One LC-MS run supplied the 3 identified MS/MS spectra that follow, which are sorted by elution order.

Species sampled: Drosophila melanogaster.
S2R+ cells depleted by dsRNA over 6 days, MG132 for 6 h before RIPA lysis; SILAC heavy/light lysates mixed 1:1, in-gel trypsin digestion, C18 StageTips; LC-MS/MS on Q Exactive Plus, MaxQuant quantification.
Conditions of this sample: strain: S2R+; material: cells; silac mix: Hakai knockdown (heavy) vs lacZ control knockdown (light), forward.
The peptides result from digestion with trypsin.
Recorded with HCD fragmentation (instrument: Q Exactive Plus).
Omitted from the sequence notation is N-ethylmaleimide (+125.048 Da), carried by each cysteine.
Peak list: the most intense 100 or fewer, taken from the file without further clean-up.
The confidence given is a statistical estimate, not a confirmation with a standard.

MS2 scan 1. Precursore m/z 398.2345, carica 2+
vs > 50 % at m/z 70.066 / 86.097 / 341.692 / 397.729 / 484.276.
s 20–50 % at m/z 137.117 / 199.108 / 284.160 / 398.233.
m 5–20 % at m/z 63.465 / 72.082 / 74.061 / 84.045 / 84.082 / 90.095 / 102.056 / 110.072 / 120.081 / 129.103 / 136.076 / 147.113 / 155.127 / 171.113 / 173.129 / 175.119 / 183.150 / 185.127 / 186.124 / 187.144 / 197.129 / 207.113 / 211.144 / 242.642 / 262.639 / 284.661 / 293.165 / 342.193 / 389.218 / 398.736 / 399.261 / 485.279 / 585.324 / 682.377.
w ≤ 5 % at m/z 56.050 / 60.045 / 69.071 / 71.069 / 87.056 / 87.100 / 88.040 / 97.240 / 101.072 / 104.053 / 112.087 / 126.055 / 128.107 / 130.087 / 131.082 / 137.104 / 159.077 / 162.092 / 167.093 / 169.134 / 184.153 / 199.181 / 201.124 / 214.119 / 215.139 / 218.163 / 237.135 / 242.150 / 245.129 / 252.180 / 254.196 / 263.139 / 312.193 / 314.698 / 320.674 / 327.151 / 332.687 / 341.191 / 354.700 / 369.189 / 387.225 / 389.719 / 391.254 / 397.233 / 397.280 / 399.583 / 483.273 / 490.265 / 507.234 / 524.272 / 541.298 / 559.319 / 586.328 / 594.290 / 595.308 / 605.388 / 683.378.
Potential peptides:
1) LPTPTTR[+10.0083] (strong, 95%)
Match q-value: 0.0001
Source protein: E3 ubiquitin-protein ligase ariadne-1 (ari-1, Q94981)
Order taken from the database: none
Assignments:
- imm(P), 70.066
- imm(P) isotope, 71.069
- imm(T), 74.061
- imm(L/I), 86.097
- imm(L/I) isotope, 87.100
- internal-PT-CO, 171.113
- a2, 183.150
- a2 isotope, 184.153
- y1, 185.127
- internal-PT, 199.108
- b2, 211.144
- y4++, 242.642
- y5-H2O++, 284.160
- y5-H2O++ isotope, 284.661
- y5++, 293.165
- b3, 312.193
- y6-H2O++, 332.687
- y6++, 341.692
- y6++ isotope, 342.193
- y3, 387.225
- parent++, 398.233
- parent++ isotope, 398.736
- y4, 484.276
- y4 isotope, 485.279
- y5, 585.324
- y5 isotope, 586.328
- y6, 682.377
- y6 isotope, 683.378

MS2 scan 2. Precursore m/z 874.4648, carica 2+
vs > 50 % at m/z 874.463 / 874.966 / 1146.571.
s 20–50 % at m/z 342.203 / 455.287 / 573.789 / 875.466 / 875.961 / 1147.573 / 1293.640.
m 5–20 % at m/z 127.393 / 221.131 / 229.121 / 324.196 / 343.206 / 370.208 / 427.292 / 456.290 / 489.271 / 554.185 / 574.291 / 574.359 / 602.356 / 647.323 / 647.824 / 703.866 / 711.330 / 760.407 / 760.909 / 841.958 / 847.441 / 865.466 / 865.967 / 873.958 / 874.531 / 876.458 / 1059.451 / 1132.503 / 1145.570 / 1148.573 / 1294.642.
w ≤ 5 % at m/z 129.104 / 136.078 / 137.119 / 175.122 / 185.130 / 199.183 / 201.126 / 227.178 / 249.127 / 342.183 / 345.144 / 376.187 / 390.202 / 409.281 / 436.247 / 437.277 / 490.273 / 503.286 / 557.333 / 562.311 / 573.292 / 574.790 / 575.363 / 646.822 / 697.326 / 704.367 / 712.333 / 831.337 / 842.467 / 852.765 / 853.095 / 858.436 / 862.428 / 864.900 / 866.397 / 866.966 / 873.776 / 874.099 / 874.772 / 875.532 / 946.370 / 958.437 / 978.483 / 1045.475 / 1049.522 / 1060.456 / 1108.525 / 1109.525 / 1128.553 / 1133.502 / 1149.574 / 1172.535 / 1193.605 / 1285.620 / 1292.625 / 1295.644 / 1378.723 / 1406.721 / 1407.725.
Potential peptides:
1) EVLLFPAMK[+8.0142]PEDANR[+10.0083] (very strong, 99%)
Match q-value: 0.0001
Order taken from the database: E1-V2, P10-D12, A13-N14
Assignments:
- y1, 185.130
- a2, 201.126
- b2, 229.121
- b3-H2O, 324.196
- b3, 342.203
- b3 isotope, 343.206
- y3, 370.208
- a4, 427.292
- internal-PAMK[+8.0142], 436.247
- b4-H2O, 437.277
- b4, 455.287
- b4 isotope, 456.290
- y10++, 573.789
- y10++ isotope, 574.291
- a5, 574.359
- y10++ 2nd isotope, 574.790
- a5 isotope, 575.363
- b5, 602.356
- y11++, 647.323
- y11++ isotope, 647.824
- y12++, 703.866
- y12++ isotope, 704.367
- y6, 711.330
- y6 isotope, 712.333
- y13++, 760.407
- y13++ isotope, 760.909
- y7, 847.441
- parent-H2O++, 865.466
- parent-H2O++ isotope, 865.967
- parent++, 874.463
- parent++ isotope, 874.966
- parent++ 2nd isotope, 875.466
- parent++ 3rd isotope, 875.961
- y8, 978.483
- y9, 1049.522
- y10-H2O, 1128.553
- y10, 1146.571
- y10 isotope, 1147.573
- y10 2nd isotope, 1148.573
- y10 3rd isotope, 1149.574
- y11, 1293.640
- y11 isotope, 1294.642
- y11 2nd isotope, 1295.644
- b12, 1378.723
- y12, 1406.721
- y12 isotope, 1407.725

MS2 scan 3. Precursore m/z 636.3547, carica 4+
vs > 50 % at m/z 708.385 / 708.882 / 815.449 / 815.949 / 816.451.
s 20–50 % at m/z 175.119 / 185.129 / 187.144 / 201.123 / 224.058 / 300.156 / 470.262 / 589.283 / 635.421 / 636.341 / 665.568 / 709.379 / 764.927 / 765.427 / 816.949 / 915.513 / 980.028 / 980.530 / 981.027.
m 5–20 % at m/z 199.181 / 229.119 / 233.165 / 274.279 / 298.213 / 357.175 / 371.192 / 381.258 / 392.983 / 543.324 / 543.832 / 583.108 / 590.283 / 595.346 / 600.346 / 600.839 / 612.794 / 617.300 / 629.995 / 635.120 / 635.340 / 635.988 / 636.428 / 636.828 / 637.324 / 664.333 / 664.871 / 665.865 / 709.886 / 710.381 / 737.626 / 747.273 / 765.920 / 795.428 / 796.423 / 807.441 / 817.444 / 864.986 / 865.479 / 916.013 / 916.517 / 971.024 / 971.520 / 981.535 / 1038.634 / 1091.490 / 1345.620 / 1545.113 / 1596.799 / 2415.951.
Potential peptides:
1) IALDAVETVTLSENGRLEVDIKR as its M+1 isotope (very strong, 99%)
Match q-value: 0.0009
Source protein: T-complex protein 1 subunit gamma (CCT3, P48605)
Order taken from the database: I1-A2, D4-V6, G15-K22
Assignments:
- y1, 175.119
- b2, 185.129
- b3, 298.213
- internal-ALD, 300.156
- internal-ALDA, 371.192
- y9++, 543.324
- y10++, 600.346
- y11++, 664.871
- y12++, 708.385
- y12++ isotope, 708.882
- y12++ 2nd isotope, 709.379
- y12++ 3rd isotope, 709.886
- y13++, 764.927
- y13++ isotope, 765.427
- b8-H2O, 795.428
- y14++, 815.449
- y14++ isotope, 815.949
- y14++ 2nd isotope, 816.451
- y14++ 3rd isotope, 816.949
- y15++, 864.986
- y16++, 915.513
- y16++ isotope, 916.013
- y16++ 2nd isotope, 916.517
- y17-H2O++, 971.024
- y17-H2O++ isotope, 971.520
- y17++, 980.028
- y17++ isotope, 980.530
- y17++ 2nd isotope, 981.027
- y17++ 3rd isotope, 981.535